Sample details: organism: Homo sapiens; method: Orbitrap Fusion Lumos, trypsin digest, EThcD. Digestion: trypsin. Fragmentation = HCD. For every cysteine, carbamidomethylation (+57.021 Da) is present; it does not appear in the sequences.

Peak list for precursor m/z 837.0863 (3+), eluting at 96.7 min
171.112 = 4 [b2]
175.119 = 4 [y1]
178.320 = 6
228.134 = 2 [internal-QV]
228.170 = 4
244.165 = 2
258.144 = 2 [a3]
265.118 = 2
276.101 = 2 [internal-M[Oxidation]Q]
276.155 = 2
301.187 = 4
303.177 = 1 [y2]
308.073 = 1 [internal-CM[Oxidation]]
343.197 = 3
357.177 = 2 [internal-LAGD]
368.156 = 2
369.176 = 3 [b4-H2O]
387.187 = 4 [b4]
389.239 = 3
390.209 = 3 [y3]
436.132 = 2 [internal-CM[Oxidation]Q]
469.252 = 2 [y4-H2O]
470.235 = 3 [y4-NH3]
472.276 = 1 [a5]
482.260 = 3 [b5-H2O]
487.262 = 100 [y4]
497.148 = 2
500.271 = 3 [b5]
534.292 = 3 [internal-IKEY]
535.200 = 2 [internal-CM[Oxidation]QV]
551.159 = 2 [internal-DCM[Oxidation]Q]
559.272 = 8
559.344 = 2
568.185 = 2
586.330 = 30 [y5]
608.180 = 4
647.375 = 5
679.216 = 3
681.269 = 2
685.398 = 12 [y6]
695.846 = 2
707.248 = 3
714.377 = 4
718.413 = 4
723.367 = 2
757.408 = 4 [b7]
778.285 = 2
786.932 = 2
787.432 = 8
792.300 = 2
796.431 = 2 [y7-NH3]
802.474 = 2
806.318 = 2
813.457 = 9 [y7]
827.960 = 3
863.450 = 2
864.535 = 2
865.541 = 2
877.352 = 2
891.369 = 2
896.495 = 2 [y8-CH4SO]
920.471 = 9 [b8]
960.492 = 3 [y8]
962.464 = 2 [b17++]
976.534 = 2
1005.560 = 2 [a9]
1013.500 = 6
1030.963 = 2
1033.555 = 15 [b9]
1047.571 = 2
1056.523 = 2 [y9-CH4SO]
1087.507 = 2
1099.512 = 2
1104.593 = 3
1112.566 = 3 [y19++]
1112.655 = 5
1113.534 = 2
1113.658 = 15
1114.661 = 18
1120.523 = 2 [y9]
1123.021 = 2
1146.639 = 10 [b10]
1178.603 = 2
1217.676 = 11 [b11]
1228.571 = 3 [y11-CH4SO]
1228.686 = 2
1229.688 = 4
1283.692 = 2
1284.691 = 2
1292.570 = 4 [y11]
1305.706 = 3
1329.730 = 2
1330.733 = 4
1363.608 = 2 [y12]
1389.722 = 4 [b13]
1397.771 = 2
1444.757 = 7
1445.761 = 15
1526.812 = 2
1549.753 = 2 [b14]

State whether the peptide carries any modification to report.
Affirmative: oxidation on M15.

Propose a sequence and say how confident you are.
AVDTIKEYILAGDCM[Oxidation]QVVPSQR (prob. 0.99)
Further peaks fit a co-eluting peptide: VKDTDPTILEAVLEK, 2+, precursor 835.97. Ions: 228.170 -> b2, 276.155 -> y2, 343.197 -> b3, 389.239 -> y3, 559.272 -> b5, 559.344 -> y5, 1112.655 -> y10